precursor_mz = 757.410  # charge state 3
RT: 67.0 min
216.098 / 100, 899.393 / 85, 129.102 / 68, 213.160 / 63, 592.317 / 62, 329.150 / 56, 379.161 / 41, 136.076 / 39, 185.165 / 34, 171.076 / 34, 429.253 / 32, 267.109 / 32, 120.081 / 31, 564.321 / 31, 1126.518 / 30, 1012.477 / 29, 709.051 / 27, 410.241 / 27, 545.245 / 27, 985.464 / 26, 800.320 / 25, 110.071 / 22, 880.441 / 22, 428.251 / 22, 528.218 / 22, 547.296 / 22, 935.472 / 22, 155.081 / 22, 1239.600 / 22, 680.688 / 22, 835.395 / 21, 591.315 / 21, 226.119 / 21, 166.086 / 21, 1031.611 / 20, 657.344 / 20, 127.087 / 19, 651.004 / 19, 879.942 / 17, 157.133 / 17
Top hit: HEM(ox)IESGVINLKDATSKVALV (confidence 0.90)
Mods: oxidation on M3
Formula: C98H168N26O33S
Calculated mass: 2269.1988 Da
Explained intensity: 30%
Bond coverage: 7 of 20
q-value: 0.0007
Residues the ladder does not order: H1-E2, M3-G7, K12-K17, V18-V21
Peak annotations: immonium H 110.07; y2-H2O 213.16; b2 267.11; internal-LKDA 428.25; b7 800.32; b8-CH4SO 835.40; b8 899.39; b17++ 935.47; b9 1012.48; y10 1031.61; b10 1126.52; b11 1239.60

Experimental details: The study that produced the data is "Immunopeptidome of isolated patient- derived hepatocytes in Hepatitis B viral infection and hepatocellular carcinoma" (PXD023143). The sample is from Homo sapiens. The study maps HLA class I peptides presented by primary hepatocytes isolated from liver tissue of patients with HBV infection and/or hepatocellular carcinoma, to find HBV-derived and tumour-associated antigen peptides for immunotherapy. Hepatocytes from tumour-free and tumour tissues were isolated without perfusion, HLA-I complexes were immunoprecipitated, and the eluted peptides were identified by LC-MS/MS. Sample details: extract: HLA-I bound peptides (immunoprecipitation). Note that the peptides were measured with no protease digestion. Data were collected with HCD fragmentation on Orbitrap Fusion Lumos.